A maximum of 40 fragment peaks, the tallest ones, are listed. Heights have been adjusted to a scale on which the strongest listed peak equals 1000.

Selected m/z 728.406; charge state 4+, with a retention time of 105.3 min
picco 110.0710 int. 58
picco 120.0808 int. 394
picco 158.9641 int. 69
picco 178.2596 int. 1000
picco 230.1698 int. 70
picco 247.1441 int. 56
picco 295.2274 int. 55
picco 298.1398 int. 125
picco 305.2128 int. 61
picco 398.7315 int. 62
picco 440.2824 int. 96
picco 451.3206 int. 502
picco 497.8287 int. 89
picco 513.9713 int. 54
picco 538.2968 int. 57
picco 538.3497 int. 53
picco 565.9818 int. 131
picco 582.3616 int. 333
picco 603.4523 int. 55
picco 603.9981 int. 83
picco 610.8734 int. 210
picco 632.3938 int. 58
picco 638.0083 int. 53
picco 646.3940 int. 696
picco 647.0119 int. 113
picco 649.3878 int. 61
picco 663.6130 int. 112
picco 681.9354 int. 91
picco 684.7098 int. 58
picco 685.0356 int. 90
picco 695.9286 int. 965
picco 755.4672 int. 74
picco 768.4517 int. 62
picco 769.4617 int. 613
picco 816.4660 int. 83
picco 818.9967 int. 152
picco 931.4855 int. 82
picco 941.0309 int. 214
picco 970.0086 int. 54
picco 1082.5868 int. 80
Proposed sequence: (+304.21)-RLHLGIPEAVFVEDVDSFMK(+304.21)
Match probability: 0.99
Mods: a TMTpro tag on the N-terminus and a TMTpro tag on K20 | Backbone bonds with an ion: 11 of 19 | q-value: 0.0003 | Stretches of unproven order: R1-I6, P7-E8, E13-D14, S17-F18
Peak labels: b10++ = 695.9286; b9++ = 646.3940; b11++ = 769.4617; y1+ = 451.3206; Imm-F = 120.0808; y2+ = 582.3616; b14++ = 941.0309; b8++ = 610.8734; b12++ = 818.9967; PEA internal = 298.1398; b6++ = 497.8287; y4+ = 816.4660; y5+ = 931.4855; b17-H2O++ = 1082.5868; tag ion = 305.2128; Imm-H = 110.0710; VF internal = 247.1441

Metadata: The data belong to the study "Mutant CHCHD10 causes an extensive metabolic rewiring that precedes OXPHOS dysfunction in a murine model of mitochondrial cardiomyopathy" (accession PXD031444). The sample is from Mus musculus. Conditions of this sample: material: heart. The peptides result from digestion with trypsin. The peptide ions were fragmented by HCD; the mass spectrometer was Orbitrap Fusion Lumos.